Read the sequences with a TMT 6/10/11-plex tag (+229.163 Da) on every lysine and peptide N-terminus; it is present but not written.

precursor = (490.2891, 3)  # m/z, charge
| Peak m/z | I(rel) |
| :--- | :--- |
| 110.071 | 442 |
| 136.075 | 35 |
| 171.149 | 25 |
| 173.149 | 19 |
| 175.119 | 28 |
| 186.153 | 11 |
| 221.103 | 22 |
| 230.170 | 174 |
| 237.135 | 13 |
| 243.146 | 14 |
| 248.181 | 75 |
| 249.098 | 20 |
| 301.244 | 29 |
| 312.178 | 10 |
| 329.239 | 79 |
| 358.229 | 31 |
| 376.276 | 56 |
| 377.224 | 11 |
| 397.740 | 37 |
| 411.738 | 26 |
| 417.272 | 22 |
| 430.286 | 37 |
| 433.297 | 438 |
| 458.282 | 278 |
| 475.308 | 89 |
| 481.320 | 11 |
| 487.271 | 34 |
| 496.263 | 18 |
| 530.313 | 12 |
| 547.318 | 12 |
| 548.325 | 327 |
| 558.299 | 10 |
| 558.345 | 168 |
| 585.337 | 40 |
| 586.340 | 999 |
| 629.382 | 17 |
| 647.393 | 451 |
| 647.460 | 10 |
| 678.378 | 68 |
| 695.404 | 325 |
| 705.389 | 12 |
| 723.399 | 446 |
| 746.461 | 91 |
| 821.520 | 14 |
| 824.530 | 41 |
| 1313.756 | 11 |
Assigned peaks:
376.276,y1 +K
433.297,y2 +G
548.325,y3 +D
647.393,y4 +V
746.461,y5 +V
329.239,b1 +V
458.282,b2 +E
586.340,b3 +Q
723.399,b4 +H
411.738,b5²⁺ +V
530.313,y3-H2O
629.382,y4-H2O
705.389,b4-H2O
301.244,a1
430.286,a2
558.345,a3
695.404,a4
237.135,internal HV
110.071,imm H
230.170,whole tag
Assignment: VEQHVVDGK (0.99)
Calculated mass: 1467.8451 Da; Intensity explained: 86%; Cleavages seen: 8 of 8; Species: Canis lupus; Precursor neutral mass: 1467.845 Da; Residues whose order the peaks leave open: none

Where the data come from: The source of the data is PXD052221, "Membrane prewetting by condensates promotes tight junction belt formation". Origin (species): Canis lupus familiaris. Enzyme used for proteolysis: trypsin. Acquisition instrument: Orbitrap Fusion Lumos.